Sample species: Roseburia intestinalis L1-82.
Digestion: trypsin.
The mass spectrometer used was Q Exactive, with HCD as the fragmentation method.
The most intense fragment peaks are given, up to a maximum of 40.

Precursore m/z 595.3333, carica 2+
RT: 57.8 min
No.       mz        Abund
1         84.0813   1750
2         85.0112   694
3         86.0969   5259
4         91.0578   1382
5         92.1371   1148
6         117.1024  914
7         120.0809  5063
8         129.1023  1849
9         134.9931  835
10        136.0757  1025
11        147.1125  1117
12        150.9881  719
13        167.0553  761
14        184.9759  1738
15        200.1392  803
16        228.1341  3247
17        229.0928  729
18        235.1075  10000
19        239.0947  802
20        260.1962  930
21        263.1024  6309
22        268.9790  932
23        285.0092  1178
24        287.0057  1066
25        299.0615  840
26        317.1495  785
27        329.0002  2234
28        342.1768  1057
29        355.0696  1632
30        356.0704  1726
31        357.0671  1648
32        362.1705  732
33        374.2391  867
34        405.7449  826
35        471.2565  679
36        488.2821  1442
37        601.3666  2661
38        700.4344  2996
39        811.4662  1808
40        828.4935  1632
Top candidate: N(deam)FVQVLNNLK [0.98]
Elemental formula: C54H88N14O16
Mass error: +1.5 ppm
Explained intensity: 69%
Protein match: Large ribosomal subunit protein uL4 (rplD, C7GD04)
Position in protein: 138-147
Taxon: Roseburia intestinalis
Neutral mass: 1188.652 Da
Peak identities: y(1) = 147.1125, y(2) = 260.1962, y(3) = 374.2391, y(4) = 488.2821, y(5) = 601.3666, y(6) = 700.4344, y(7) = 828.4935, b(2) = 263.1024, b(3) = 362.1705, y(1)-H2O = 129.1023, y(4)-NH3 = 471.2565, y(7)-NH3 = 811.4662, a(2) = 235.1075, internal VQ-CO = 200.1392, internal VQ = 228.1341, internal NN = 229.0928, internal LNN = 342.1768, Imm-K-NH3 = 84.0813, Imm-L/I = 86.0969, Imm-F = 120.0809